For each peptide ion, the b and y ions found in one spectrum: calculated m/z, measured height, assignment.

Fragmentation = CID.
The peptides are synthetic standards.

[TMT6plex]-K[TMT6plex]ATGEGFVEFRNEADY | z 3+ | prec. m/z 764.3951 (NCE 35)
(1346.601, 8) y11+, (1142.511, 8) y9+, (1055.552, 19) b15++, (1043.443, 14) y8+, (1002.598, 3) b6+, (998.039, 14) b14++, (962.520, 14) b13++, (945.577, 6) b5+, (914.400, 33) y7+, (897.999, 6) b12++
(840.977, 6) b11++, (738.326, 8) y12++, (689.393, 100) b9++, (673.804, 14) y11++, (658.465, 3) b2+, (624.871, 36) b8++, (611.231, 6) y5+, (587.428, 6) b1+, (575.337, 47) b7++, (501.803, 19) b6++
(473.292, 19) b5++, (408.771, 6) b4++, (380.260, 8) b3++, (329.736, 3) b2++

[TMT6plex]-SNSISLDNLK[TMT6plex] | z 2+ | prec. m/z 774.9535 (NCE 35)
(1232.705, 7) y9+, (1173.631, 14) b9+, (1118.662, 8) y8+, (1060.547, 13) b8+, (1031.630, 11) y7+, (946.504, 86) b7+, (918.546, 42) y6+, (831.514, 21) y5+, (718.430, 32) y4+, (631.361, 22) b4+
(603.403, 100) y3+, (518.277, 22) b3+, (489.360, 10) y2+, (431.245, 7) b2+, (376.276, 26) y1+, (317.202, 5) b1+

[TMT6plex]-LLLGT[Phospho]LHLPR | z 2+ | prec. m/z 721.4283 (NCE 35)
(1267.738, 3) b9+, (1170.685, 46) b8+, (1099.602, 18) y9+, (1057.601, 25) b7+, (986.518, 12) y8+, (920.542, 2) b6+, (873.434, 8) y7+, (816.413, 3) y6+, (807.458, 3) b5+, (635.399, 100) y5+
(634.372, 9) b9++, (626.444, 30) b4+, (585.846, 12) b8++, (569.422, 27) b3+, (550.305, 4) y9++, (529.304, 3) b7++, (522.315, 24) y4+, (493.763, 1) y8++, (456.338, 24) b2+, (385.256, 22) y3+
(343.254, 27) b1+, (272.172, 38) y2+

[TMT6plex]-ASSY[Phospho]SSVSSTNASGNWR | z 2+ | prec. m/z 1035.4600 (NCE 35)
(1895.801, 19) b16+, (1769.713, 21) y16+, (1709.722, 9) b15+, (1682.681, 9) y15+, (1595.679, 9) b14+, (1538.657, 3) b13+, (1451.625, 12) b12+, (1380.588, 13) b11+, (1352.619, 19) y13+, (1266.545, 14) b10+
(1265.587, 25) y12+, (1178.555, 22) y11+, (1165.498, 10) b9+, (1079.486, 100) y10+, (1078.466, 14) b8+, (992.454, 98) y9+, (991.434, 94) b7+, (905.422, 36) y8+, (892.365, 27) b6+, (885.360, 22) y16++
(841.844, 18) y15++, (805.333, 24) b5+, (804.375, 40) y7+, (798.328, 15) y14++, (718.301, 25) b4+, (690.332, 26) y6+, (676.813, 23) y13++, (633.297, 8) y12++, (619.295, 36) y5+, (589.781, 9) y11++
(540.247, 2) y10++, (532.263, 28) y4+, (475.271, 17) b3+, (453.215, 1) y8++, (388.239, 10) b2+, (361.198, 12) y2+, (301.207, 5) b1+

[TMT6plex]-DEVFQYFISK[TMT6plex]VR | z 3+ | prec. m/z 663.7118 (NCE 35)
(1416.820, 5) y9+, (1358.683, 3) b9+, (1271.651, 6) b8+, (1269.752, 5) y8+, (1158.567, 17) b7+, (1141.693, 18) y7+, (1011.498, 40) b6+, (978.630, 29) y6+, (908.008, 100) b11++, (858.474, 49) b10++
(848.435, 80) b5+, (831.561, 33) y5+, (822.969, 81) y11++, (758.448, 55) y10++, (720.377, 40) b4+, (718.477, 40) y4+, (708.914, 35) y9++, (635.379, 16) y8++, (631.445, 10) y3+, (573.308, 73) b3+
(571.350, 25) y7++, (489.819, 18) y6++, (474.240, 42) b2+, (416.284, 7) y5++, (359.742, 5) y4++, (345.197, 28) b1+, (316.226, 2) y3++, (274.187, 4) y2+

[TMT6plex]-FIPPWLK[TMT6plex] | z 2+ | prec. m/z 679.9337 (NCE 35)
(983.592, 9) b6+, (982.629, 9) y6+, (870.508, 63) b5+, (869.545, 100) y5+, (772.492, 10) y4+, (587.375, 1) b3+, (491.818, 20) y6++, (490.323, 65) b2+, (489.360, 8) y2+, (386.750, 1) y4++
(377.239, 44) b1+, (376.276, 15) y1+

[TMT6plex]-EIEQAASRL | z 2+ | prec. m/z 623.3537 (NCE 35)
(958.504, 22) b7+, (887.495, 47) y8+, (871.472, 51) b6+, (800.435, 52) b5+, (774.410, 36) y7+, (729.398, 44) b4+, (645.368, 48) y6+, (601.339, 90) b3+, (557.806, 100) b8++, (517.309, 13) y5+
(472.297, 32) b2+, (446.272, 7) y4+, (444.251, 11) y8++, (387.709, 2) y7++, (375.235, 4) y3+, (359.213, 49) b1+, (323.188, 2) y6++, (288.203, 3) y2+

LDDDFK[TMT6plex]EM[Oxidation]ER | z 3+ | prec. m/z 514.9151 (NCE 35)
(715.327, 100) y9++, (684.813, 8) b9++, (657.813, 3) y8++, (620.292, 11) b8++, (606.241, 6) b5+, (600.300, 35) y7++, (580.240, 25) y4+, (546.774, 6) b7++, (542.787, 48) y6++, (482.253, 15) b6++
(469.252, 47) y5++, (459.172, 14) b4+, (451.197, 13) y3+, (344.145, 9) b3+, (304.162, 11) y2+, (229.118, 22) b2+, (175.119, 4) y1+

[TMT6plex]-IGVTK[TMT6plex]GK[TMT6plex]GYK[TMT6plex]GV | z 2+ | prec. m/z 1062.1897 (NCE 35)
(1949.272, 5) b10+, (1781.125, 23) y11+, (1724.104, 3) y10+, (1625.035, 19) y9+, (1592.014, 7) b9+, (1523.988, 8) y8+, (1428.951, 5) b8+, (1371.929, 15) b7+, (1166.730, 34) y7+, (1109.708, 8) y6+
(1014.671, 9) b6+, (1003.650, 36) b11++, (975.140, 100) b10++, (957.650, 17) b5+, (891.066, 69) y11++, (862.556, 7) y10++, (813.021, 13) y9++, (796.511, 10) b9++, (762.497, 14) y8++, (752.450, 20) y5+
(714.979, 4) b8++, (695.429, 6) y4+, (686.468, 6) b7++, (600.392, 6) b4+, (532.366, 7) y3+, (499.344, 10) b3+, (400.276, 6) b2+, (343.254, 4) b1+